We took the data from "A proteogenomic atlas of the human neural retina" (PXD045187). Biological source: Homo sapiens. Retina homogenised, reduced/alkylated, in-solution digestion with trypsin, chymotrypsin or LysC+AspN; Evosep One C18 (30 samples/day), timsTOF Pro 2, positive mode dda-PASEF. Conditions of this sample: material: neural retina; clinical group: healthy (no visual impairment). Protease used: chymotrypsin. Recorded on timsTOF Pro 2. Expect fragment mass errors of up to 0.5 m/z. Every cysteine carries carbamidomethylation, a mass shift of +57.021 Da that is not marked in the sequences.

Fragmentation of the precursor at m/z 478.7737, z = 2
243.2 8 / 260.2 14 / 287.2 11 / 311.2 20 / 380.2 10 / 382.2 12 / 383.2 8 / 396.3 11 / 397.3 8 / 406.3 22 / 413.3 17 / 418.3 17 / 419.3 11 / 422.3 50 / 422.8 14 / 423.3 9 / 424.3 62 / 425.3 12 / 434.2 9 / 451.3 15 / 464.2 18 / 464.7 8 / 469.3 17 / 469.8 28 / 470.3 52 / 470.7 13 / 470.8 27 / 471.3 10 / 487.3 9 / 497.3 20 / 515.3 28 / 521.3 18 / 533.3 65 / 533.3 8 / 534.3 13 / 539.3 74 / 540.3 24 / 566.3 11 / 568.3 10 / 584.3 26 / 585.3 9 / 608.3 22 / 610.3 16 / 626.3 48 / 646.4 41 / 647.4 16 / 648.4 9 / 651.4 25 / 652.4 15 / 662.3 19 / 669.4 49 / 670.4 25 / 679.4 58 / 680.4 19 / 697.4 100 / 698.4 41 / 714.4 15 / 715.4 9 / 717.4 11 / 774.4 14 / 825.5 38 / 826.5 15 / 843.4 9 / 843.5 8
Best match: [Gln->pyro-Glu]-QAKLDSAKL
Confidence in the match: secure
Could also be: n/a
Monoisotopic mass: 955.5338 Da
Error: -1.0 ppm
Explained intensity: 54%
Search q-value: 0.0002
Observed mass: 955.533 Da
Stretches of unproven order: Q1-A2
Annotated peaks:
mz,ion
260.2,y2
418.3,y4
533.3,y5
646.4,y6
774.4,y7
311.2,b3
424.3,b4
539.3,b5
626.3,b6
697.4,b7
825.5,b8
243.2,y2-NH3
515.3,y5-H2O
406.3,b4-H2O
521.3,b5-H2O
608.3,b6-H2O
679.4,b7-H2O
469.8,precursor-H2O(2+)
425.3,b4 13C
540.3,b5 13C
647.4,y6 13C
698.4,b7 13C
826.5,b8 13C